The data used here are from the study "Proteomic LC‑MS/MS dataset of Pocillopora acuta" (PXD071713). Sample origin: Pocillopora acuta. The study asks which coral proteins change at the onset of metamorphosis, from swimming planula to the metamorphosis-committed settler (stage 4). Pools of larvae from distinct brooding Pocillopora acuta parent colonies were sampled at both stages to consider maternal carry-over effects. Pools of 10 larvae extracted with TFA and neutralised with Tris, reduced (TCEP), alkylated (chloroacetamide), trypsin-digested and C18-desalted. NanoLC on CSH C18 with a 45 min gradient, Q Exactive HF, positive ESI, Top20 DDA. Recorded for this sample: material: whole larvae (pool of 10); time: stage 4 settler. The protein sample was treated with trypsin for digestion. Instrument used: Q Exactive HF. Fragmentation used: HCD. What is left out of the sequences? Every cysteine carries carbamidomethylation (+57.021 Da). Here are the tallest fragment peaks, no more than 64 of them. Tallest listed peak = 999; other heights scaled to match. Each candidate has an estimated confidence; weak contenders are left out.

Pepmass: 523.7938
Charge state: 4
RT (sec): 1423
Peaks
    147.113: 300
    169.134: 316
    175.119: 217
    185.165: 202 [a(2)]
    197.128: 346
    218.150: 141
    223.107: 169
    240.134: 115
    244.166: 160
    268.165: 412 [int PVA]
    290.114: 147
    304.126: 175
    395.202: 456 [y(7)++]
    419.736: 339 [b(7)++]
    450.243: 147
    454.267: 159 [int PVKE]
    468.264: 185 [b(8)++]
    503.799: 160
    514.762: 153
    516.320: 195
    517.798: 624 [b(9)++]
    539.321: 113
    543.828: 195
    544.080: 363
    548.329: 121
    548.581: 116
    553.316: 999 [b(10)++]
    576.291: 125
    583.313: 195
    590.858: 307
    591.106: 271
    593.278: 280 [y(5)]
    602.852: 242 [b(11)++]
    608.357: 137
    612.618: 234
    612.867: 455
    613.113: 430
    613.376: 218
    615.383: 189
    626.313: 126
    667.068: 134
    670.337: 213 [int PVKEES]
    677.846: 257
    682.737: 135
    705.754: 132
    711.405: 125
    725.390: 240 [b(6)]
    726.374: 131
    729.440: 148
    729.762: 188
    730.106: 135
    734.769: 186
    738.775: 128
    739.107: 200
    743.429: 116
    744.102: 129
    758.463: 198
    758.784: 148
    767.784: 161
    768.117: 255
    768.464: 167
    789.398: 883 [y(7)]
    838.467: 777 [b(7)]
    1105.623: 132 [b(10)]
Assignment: VLHHTHIPVAVVPVKEEST - 90%
Modifications: none | Chemical formula: C95H154N26O27 | Calculated monoisotopic mass: 2091.1477 Da | Precursor error: -0.8 ppm | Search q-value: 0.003 | Specificity: one end was not made by the enzyme